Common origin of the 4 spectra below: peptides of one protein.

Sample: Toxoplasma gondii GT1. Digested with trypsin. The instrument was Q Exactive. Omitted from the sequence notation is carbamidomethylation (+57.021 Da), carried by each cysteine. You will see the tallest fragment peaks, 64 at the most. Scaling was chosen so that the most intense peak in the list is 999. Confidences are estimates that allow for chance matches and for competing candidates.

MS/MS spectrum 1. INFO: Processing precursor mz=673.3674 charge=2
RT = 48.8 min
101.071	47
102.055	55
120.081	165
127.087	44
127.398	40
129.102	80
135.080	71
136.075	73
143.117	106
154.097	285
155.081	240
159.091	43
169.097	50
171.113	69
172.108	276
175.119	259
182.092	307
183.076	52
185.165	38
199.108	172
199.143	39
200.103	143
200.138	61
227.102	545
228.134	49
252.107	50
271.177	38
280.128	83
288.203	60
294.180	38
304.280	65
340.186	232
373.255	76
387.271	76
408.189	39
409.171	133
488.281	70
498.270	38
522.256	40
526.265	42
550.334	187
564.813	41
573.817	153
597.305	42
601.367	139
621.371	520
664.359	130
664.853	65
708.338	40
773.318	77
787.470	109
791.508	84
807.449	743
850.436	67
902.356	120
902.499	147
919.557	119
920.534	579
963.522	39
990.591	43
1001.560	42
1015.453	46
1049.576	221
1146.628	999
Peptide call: QAPELWAYVLR
Reliability: secure
Peak annotations: 101.071 = a1 | 102.055 = imm E | 136.075 = imm Y | 159.091 = imm W | 169.097 = AP internal | 172.108 = a2 | 175.119 = y1 | 182.092 = b2-18 | 183.076 = b2-17 | 199.108 = PE-28 internal | 200.103 = b2 | 227.102 = PE internal | 271.177 = y2-17 | 280.128 = b3-17 | 288.203 = y2 | 340.186 = PEL internal | 387.271 = y3 | 408.189 = b4-18 | 409.171 = b4-17 | 522.256 = b5-17 | 526.265 = PELW internal | 550.334 = y4 | 564.813 = y9-18(2+) | 573.817 = y9(2+) | 597.305 = PELWA internal | 621.371 = y5 | 664.359 = parent-18(2+) | 664.853 = parent-17(2+) | 708.338 = b6-17 | 807.449 = y6 | 920.534 = y7 | 1049.576 = y8 | 1146.628 = y9

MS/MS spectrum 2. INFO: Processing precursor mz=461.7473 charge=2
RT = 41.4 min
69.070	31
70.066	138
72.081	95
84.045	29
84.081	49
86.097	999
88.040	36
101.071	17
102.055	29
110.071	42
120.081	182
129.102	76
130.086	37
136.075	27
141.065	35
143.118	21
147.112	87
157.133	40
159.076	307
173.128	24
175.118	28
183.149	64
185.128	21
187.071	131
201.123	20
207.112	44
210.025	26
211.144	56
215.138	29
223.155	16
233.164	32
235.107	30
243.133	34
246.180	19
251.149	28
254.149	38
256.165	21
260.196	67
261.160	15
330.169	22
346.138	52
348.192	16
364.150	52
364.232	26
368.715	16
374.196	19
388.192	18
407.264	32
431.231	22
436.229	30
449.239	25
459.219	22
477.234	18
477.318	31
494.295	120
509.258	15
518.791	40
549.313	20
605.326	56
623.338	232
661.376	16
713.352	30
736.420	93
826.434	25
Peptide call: DAIESFLK
Reliability: secure
Peak annotations: 84.045 = imm E-18 | 84.081 = imm K-17 | 86.097 = imm L/I | 88.040 = a1 | 102.055 = imm E | 120.081 = imm F | 129.102 = y1-18 | 130.086 = y1-17 | 147.112 = y1 | 157.133 = AI-28 internal | 159.076 = a2 | 185.128 = AI internal | 187.071 = b2 | 207.112 = SF-28 internal | 215.138 = IE-28 internal | 233.164 = FL-28 internal | 235.107 = SF internal | 243.133 = IE internal | 260.196 = y2 | 261.160 = FL internal | 346.138 = ESF-18 internal | 348.192 = SFL internal | 364.150 = ESF internal | 368.715 = y6(2+) | 407.264 = y3 | 477.234 = IESF internal | 494.295 = y4 | 605.326 = y5-18 | 623.338 = y5 | 736.420 = y6

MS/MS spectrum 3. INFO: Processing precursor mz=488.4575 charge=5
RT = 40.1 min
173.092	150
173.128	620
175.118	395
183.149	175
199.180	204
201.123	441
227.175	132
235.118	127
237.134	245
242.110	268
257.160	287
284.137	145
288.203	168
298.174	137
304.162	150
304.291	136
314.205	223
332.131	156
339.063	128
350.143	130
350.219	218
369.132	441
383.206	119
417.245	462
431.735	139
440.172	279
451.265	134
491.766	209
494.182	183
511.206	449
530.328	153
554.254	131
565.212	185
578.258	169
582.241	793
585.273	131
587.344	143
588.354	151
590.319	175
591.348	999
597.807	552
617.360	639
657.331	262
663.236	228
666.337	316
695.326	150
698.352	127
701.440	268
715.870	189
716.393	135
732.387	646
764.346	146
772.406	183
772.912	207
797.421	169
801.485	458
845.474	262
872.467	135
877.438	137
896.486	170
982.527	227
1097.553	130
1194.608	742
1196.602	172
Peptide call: CAHAAALSLIVHPDHLDSLIER
Reliability: secure
Peak annotations: 173.128 = LS-28 internal | 175.118 = y1 | 199.180 = LI-28 internal | 201.123 = LS internal | 227.175 = LI internal | 235.118 = HP internal | 237.134 = VH internal | 304.162 = y2 | 314.205 = LSL internal | 350.143 = HPD internal | 350.219 = IVH internal | 369.132 = b3 | 417.245 = y3 | 440.172 = b4 | 491.766 = y8(2+) | 511.206 = b5 | 530.328 = y4 | 578.258 = PDHLD internal | 582.241 = b6 | 597.807 = y10(2+) | 617.360 = y5 | 657.331 = y11-18(2+) | 666.337 = y11(2+) | 695.326 = b7 | 715.870 = y12(2+) | 732.387 = y6 | 764.346 = b8-18 | 772.406 = y13(2+) | 772.912 = y13(2+)+i | 845.474 = y7 | 872.467 = y15(2+) | 877.438 = b9-18 | 982.527 = y8 | 1097.553 = y9 | 1194.608 = y10

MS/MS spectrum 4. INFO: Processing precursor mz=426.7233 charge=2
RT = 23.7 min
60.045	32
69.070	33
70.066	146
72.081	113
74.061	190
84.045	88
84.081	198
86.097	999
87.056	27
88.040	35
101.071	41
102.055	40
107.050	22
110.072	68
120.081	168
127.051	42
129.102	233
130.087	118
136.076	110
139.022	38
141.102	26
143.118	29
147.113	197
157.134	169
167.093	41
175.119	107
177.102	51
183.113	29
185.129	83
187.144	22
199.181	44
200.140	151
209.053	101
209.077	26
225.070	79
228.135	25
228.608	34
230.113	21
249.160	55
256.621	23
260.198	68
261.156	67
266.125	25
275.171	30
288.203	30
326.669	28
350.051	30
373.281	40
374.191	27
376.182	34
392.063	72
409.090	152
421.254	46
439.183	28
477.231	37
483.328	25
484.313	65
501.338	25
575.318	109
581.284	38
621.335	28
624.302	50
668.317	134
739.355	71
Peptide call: LASCFVR
Reliability: secure
Peak annotations: 60.045 = imm S | 72.081 = imm V | 86.097 = imm L/I | 120.081 = imm F | 157.134 = a2 | 175.119 = y1 | 185.129 = b2 | 421.254 = y3 | 581.284 = y4 | 668.317 = y5 | 739.355 = y6

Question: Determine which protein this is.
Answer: Clathrin heavy chain (TGGT1_290950, A0A125YSB0).